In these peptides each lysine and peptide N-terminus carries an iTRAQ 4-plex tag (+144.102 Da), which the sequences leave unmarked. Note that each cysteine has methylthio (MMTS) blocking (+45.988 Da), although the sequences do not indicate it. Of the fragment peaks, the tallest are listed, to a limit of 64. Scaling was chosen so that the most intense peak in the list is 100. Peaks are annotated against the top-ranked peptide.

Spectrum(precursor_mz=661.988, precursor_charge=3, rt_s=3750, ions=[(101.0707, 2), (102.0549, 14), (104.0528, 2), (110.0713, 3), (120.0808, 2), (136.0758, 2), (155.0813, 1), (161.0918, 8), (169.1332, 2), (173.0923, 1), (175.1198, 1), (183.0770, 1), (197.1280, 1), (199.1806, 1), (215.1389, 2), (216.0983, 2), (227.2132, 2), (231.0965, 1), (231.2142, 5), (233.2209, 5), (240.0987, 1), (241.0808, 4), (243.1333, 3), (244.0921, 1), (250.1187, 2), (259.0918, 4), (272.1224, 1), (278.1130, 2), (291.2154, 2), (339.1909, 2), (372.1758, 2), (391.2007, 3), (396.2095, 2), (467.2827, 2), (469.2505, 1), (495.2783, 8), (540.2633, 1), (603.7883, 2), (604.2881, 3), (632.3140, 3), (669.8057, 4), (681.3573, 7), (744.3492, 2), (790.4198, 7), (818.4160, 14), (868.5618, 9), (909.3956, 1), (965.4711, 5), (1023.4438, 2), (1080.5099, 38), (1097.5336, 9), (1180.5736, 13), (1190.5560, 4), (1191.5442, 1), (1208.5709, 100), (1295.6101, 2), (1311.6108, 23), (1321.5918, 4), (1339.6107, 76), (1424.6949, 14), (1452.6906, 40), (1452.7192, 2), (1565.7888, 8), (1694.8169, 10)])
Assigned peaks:
| m/z | ion |
|---|---|
| 161.0918 | y2 |
| 339.1909 | b2 |
| 396.2095 | b3 |
| 495.2783 | b4 |
| 681.3573 | b5 |
| 818.4160 | b6 |
| 1080.5099 | b8 |
| 1208.5709 | b9 |
| 1339.6107 | b10 |
| 1452.6906 | b11 |
| 1565.7888 | b12 |
| 1694.8169 | b13 |
| 272.1224 | y3-H2O |
| 1190.5560 | b9-H2O |
| 1191.5442 | b9-NH3 |
| 1321.5918 | b10-H2O |
| 467.2827 | a4 |
| 790.4198 | a6 |
| 1180.5736 | a9 |
| 1311.6108 | a10 |
| 1424.6949 | a11 |
| 215.1389 | internal-LE-CO |
| 216.0983 | internal-DQ-CO |
| 231.0965 | internal-EE-CO |
| 241.0808 | internal-EE-H2O |
| 243.1333 | internal-LE |
| 244.0921 | internal-DQ |
| 259.0918 | internal-EE |
| 372.1758 | internal-LEE |
| 101.0707 | imm(Q) |
| 102.0549 | imm(E) |
| 104.0528 | imm(M) |
| 110.0713 | imm(H) |
| 120.0808 | imm(F) |
Candidate: GHGVWHFDQMLLEEAA [0.99]
PTMs: only the fixed ones; Elemental formula: C87[13C]3H130N23[15N]O25S; Monoisotopic mass: 1982.9431 Da; Explained intensity: 84%; Backbone bonds with an ion: 12 of 15; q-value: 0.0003; Observed mass: 1982.942 Da

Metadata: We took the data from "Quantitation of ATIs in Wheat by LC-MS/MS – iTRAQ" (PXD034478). The study covers Triticum aestivum and Triticum turgidum subsp. durum. Sample details: material: wholemeal flour (grain); extract: total extractable protein (50% 1-propanol, Tris-HCl, DTT), tryptic peptides; itraq mix: control cultivar (114, 116) and ATI-silenced line (115, 117). Digestion enzyme: trypsin. Recorded on Q Exactive HF.